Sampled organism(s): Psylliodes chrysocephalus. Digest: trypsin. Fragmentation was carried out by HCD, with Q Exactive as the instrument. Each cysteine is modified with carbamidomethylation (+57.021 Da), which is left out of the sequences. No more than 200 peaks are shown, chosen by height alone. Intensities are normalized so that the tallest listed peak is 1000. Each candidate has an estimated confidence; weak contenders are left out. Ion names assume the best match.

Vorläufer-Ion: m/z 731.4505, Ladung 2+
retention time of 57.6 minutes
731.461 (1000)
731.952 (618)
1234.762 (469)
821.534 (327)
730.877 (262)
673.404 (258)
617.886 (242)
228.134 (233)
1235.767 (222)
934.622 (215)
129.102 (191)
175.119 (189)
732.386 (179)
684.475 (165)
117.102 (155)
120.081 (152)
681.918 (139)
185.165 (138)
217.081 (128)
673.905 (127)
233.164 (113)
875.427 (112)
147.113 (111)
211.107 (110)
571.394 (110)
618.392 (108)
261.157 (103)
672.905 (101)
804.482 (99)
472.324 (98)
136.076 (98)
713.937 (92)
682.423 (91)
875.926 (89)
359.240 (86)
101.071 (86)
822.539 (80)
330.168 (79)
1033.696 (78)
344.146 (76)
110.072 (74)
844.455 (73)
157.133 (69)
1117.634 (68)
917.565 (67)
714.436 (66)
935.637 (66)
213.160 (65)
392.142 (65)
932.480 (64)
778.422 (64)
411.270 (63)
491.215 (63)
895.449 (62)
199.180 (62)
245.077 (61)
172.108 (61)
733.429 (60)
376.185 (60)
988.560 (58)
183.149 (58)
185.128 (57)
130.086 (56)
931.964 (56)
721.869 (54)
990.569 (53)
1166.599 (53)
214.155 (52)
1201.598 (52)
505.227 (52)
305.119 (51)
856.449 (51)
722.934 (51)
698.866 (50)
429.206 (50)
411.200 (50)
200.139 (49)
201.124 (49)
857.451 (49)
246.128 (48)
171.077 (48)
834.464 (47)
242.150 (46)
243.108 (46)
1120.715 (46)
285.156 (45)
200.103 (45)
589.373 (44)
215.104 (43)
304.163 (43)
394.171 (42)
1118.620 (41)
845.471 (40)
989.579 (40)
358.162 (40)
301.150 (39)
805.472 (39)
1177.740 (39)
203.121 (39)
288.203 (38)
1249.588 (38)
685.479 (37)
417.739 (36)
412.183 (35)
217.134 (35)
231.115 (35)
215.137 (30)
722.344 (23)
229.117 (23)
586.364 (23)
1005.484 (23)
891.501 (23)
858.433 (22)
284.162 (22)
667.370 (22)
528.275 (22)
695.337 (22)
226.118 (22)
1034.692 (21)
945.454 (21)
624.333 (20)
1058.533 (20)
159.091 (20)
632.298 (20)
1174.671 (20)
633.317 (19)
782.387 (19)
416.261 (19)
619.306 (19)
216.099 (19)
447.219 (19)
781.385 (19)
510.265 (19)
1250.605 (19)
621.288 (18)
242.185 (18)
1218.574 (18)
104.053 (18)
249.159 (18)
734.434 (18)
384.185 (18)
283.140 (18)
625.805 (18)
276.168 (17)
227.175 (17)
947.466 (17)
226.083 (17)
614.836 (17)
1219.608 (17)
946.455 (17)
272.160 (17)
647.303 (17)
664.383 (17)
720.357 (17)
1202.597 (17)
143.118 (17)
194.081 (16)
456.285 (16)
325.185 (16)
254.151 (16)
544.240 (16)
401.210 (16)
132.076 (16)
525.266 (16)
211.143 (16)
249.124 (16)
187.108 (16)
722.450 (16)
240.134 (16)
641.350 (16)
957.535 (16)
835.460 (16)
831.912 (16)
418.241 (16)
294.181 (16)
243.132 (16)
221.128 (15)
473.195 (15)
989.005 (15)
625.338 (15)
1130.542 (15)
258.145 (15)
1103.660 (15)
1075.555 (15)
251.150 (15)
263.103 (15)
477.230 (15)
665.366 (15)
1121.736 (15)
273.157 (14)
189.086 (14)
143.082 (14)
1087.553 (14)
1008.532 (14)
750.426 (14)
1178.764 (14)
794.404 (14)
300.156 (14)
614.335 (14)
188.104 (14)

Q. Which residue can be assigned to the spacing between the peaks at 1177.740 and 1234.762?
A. The distance between the peaks is 57.022, which fits the residue mass of glycine (G), 57.021.

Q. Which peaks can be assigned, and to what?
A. y1+ 175.119; y2+ 288.203; y3+ 359.240; y4+ 472.324; y5+ 571.394; y6+ 684.475; y7+ 821.534; y7++ 411.270; y8+ 934.622; y9+ 1033.696; y10+ 1120.715; y11+ 1177.740; y11++ 589.373; y12+ 1234.762; y12++ 617.886; y13++ 681.918; b2+ 228.134; b3+ 285.156; b5+ 429.206; b6+ 528.275; b8+ 778.422; b9+ 891.501; b10+ 990.569; b11+ 1103.660; y13-H2O++ 672.905; y13-NH3++ 673.404; b2-NH3+ 211.107; b5-H2O+ 411.200; b5-NH3+ 412.183; b6-H2O+ 510.265; b7-NH3+ 624.333; a2+ 200.139; a8+ 750.426; parent-H2O++ 722.450; parent-NH3++ 722.934; int LA-CO 157.133; int LA 185.128; int VL-CO 185.165; int SV 187.108; int VL 213.160; int QGG 243.108; int LH 251.150; int GGSV 301.150; imm. Q 101.071; imm. H 110.072; y12++ isotope 618.392; b7-NH3+ isotope 625.338; y13-NH3++ isotope 673.905; y13++ isotope 682.423; y6+ isotope 685.479; y7+ isotope 822.539; y9+ isotope 1034.692; y12+ isotope 1235.767

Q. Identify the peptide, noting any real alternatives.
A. VQGGSVLHLVLALR
Estimated confidence: confident

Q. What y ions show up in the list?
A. y1, y2, y3, y4, y5, y6, y7, y8, y9, y10, y11, y12 and y13.

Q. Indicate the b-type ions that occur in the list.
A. b2, b3, b5, b6, b8, b9, b10 and b11.

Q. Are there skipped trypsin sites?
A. No, none.